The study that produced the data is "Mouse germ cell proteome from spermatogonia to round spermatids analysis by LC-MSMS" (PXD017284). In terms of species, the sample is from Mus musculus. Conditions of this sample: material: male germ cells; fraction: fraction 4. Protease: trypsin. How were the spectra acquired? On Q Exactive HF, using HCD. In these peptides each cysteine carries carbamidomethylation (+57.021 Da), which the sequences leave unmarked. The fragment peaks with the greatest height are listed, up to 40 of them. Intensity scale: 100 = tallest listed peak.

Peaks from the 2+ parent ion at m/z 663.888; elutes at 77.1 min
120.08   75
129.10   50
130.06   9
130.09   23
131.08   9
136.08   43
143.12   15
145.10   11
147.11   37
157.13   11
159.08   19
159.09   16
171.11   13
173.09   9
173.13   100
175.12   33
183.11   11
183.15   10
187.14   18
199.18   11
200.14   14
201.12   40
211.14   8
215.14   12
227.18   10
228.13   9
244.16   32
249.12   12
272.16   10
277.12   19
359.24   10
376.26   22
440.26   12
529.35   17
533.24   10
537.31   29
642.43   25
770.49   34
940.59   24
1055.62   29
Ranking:
* TGLN[Deamidated]GLQLAVLAR (99%)
Modified residues: deamidation on N4 | Cleavages seen: 8 of 12 | Organism: Mus musculus | Measured neutral mass: 1325.761 Da
Assigned peaks:
a2 131.08
b2 159.08
y1 175.12
a3 244.16
b3 272.16
y3 359.24
y5 529.35
y6 642.43
y7 770.49
y9 940.59
y10 1055.62